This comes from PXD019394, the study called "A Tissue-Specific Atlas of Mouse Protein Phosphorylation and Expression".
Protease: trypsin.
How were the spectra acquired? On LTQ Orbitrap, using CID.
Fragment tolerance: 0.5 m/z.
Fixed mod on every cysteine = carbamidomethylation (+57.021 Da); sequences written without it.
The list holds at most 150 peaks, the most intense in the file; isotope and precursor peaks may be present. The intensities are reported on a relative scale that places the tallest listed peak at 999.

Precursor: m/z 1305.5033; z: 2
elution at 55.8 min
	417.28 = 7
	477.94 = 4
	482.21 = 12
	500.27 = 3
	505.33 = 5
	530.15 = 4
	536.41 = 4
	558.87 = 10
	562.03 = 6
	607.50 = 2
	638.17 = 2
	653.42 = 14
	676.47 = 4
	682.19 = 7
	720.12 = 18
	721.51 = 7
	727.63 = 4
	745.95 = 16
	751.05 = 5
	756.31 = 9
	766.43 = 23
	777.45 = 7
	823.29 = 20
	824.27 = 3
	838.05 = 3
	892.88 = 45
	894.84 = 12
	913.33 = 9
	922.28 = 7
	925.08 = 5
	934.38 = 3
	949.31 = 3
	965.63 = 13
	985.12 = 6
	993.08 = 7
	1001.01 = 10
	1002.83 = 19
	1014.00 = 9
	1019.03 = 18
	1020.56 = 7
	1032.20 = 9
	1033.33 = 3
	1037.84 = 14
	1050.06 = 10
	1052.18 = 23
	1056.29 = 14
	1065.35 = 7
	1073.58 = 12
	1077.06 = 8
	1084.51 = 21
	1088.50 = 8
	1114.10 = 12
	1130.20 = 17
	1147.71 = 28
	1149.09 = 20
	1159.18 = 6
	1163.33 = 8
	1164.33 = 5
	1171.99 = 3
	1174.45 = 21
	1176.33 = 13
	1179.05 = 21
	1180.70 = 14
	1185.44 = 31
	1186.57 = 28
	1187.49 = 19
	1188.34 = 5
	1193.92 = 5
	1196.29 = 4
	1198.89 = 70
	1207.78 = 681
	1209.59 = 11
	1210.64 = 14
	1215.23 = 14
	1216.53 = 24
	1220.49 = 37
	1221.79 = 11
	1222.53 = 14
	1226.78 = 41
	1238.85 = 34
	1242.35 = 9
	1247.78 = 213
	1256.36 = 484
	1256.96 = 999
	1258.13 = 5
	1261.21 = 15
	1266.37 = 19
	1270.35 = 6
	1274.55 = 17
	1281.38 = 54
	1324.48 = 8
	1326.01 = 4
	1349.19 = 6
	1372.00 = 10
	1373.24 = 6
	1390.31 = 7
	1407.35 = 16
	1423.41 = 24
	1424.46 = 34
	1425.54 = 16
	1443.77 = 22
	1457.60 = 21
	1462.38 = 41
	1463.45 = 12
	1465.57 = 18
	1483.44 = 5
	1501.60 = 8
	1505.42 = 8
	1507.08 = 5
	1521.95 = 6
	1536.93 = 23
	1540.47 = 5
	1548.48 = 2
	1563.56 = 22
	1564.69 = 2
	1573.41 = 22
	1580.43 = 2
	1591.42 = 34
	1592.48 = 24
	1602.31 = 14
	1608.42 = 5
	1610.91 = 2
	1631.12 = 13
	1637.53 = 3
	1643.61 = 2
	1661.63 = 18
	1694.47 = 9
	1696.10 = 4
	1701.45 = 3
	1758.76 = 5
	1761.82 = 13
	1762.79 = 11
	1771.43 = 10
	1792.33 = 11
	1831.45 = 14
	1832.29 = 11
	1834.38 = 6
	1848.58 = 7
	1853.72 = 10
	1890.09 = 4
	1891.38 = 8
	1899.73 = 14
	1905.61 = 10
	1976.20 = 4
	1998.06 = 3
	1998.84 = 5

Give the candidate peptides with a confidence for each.
AFWMAIGGDRDEIEGLS[+79.9663]S[+79.9663]DDEH (high)

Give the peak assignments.
mz,ion
1220.49,b11
1462.38,b13
1591.42,b14
1573.41,b14-H2O
1179.05,b21-H3PO4^2
1256.96,p-H3PO4^2
1463.45,b13+i
1592.48,b14+i

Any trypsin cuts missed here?
The enzyme failed to cut after R10, giving a count of 1.